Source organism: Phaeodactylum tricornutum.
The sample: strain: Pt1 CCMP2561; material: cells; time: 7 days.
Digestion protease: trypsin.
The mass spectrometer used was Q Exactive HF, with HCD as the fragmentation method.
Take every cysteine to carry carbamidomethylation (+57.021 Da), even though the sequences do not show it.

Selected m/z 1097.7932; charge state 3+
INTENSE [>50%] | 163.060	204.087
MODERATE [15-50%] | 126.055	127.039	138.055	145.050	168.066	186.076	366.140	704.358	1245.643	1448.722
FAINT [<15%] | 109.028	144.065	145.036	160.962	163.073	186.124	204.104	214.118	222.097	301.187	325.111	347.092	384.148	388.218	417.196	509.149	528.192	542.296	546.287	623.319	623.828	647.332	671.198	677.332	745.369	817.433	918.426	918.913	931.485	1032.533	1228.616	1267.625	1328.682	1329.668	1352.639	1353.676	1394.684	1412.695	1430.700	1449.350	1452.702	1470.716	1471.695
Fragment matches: 204.09 (oxonium HexNAc) | 1448.72 (Y1) | 138.06 (oxonium HexNAc fragment) | 1245.64 (Y0) | 168.07 (oxonium HexNAc-2H2O) | 366.14 (oxonium HexHexNAc) | 704.36 (y8) | 186.08 (oxonium HexNAc-H2O) | 1032.53 (y11) | 214.12 (b2) | 186.12 (a2) | 528.19 (oxonium Hex2HexNAc) | 931.49 (y10) | 817.43 (y9) | 144.07 (oxonium HexNAc fragment) | 623.32 (Y0²⁺) | 388.22 (y4) | 546.29 (y6) | 647.33 (y7) | 301.19 (y3) | 542.30 (b5)
Putative IDs:
1. NVTNIGTSASGPK, glycosylated (about 2044 Da of glycan, composition uncertain), taking the precursor as the M+2 isotope peak, probability 90%